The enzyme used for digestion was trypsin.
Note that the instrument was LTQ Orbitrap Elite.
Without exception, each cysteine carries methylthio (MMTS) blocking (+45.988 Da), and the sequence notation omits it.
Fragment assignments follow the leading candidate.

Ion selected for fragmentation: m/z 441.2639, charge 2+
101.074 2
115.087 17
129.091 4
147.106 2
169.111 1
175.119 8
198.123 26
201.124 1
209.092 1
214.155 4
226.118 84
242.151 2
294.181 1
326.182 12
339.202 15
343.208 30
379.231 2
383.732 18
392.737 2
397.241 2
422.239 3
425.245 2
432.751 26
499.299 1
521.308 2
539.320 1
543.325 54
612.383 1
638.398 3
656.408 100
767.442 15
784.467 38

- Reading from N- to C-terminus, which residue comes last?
  Residue: arginine (R).

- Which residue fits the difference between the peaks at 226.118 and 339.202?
  Gap of 113.084 observed, consistent with residue mass 113.084 for leucine or isoleucine (L/I).

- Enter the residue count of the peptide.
  Residues: 8.

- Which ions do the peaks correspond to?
  y1 +R at 175.119 | y3 +PA at 343.208 | y5 +TV at 543.325 | y6 +L at 656.408 | y7 +Q at 784.467 | y7^2+ at 392.737 | b2 +PQ at 226.118 | b3 +L at 339.202 | b5 +TV at 539.320 | y3-NH3 at 326.182 | y6-H2O at 638.398 | y7-NH3 at 767.442 | y7-H2O^2+ at 383.732 | b2-NH3 at 209.092 | b4-H2O at 422.239 | b5-H2O at 521.308 | a2 at 198.123 | precursor-NH3^2+ at 432.751 | internal TV at 201.124 | internal QL-CO at 214.155 | internal QL at 242.151

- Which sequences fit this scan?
  PQLTVPAR - high, 99%

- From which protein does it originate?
  Uncharacterized protein (POCTA_138.1.T0090058, A0A8S1SCR8, Paramecium octaurelia), residues 7292 to 7299 (other genes whose proteins hold it: 2).

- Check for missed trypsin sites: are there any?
  No.

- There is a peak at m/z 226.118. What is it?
  It is b2 at m/z 226.118: the first 2 residues (PQ), charge 1+.

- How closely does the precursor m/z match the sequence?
  The calculated m/z comes out at 441.2638, for an error of +0.2 ppm.